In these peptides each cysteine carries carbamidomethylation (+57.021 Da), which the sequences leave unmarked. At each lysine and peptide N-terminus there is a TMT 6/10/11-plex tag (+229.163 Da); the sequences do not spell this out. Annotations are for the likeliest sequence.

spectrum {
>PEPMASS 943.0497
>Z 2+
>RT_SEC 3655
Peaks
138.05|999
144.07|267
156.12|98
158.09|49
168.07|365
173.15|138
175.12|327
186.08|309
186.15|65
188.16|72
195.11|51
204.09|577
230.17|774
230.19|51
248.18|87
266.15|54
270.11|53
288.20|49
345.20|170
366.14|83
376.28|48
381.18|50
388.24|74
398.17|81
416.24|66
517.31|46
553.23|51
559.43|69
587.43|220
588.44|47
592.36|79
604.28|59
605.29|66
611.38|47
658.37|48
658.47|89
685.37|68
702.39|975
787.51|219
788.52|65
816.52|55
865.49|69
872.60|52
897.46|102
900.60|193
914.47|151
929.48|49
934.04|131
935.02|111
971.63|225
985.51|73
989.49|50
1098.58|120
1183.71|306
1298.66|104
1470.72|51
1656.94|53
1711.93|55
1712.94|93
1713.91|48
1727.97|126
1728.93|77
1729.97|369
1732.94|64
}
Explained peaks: y1+ = 175.12 | y2+ = 288.20 | y5+ = 517.31 | y7+ = 702.39 | y9+ = 914.47 | y10+ = 985.51 | y11+ = 1098.58 | y13+ = 1298.66 | b1+ = 587.43 | b2+ = 658.47 | b3+ = 787.51 | b4+ = 900.60 | b5+ = 971.63 | b7+ = 1183.71 | b7++ = 592.36 | y1-NH3+ = 158.09 | a1+ = 559.43 | a4+ = 872.60 | parent-H2O++ = 934.04 | internal PDG = 270.11 | internal PDGQ = 398.17 | tag ion = 230.17
Assignment: KAELAPDGQGATLR
Assignment confidence: 0.99
Modifications: only the fixed ones; Monoisotopic mass: 1884.0835 Da; Intensity explained: 45%; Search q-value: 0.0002; Measured neutral mass: 1884.085 Da; Stretches of unproven order: P6-D7, G8-Q9, G10-T12

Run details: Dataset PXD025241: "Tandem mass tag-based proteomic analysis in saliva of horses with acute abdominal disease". The sample material stems from Equus caballus. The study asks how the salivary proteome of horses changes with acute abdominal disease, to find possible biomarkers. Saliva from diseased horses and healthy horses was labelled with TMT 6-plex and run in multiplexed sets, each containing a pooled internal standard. Sample conditions: material: saliva; mixed conditions: acute abdominal disease and healthy horses with pooled internal standard. Protein cleavage by trypsin. The measurements were made on Q Exactive Plus.